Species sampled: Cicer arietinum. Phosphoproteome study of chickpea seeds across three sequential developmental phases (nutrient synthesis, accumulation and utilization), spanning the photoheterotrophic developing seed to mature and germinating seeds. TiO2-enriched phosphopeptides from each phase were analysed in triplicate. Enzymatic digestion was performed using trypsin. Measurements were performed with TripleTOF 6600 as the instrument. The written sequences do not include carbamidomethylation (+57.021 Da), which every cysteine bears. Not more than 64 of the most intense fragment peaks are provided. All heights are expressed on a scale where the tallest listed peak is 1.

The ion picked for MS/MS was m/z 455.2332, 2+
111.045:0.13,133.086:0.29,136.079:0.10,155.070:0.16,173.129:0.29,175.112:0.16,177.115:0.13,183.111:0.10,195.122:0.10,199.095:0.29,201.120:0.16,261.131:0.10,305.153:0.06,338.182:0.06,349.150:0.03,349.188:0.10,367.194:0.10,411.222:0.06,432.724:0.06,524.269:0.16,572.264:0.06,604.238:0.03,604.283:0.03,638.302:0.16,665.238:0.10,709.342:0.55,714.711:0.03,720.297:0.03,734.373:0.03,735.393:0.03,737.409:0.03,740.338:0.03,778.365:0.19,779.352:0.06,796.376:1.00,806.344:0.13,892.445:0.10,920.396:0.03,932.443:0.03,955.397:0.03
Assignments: a2 173.13, b2-H2O 183.11, b2 201.12, y2 338.18, y3 524.27, y4 638.30, y5 709.34, y6-H2O 778.37, y6-NH3 779.35, y6 796.38
Candidate: LSANWYR
Posterior probability: 99%
Could also be: none
Modifications: none; Chemical formula: C42H60N12O11; Theoretical neutral mass: 908.4505 Da; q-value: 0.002; Source protein: Non-cyanogenic beta-glucosidase (Bglc-2, Q700B1); Protein positions: 493-499; Protein's organism: Cicer arietinum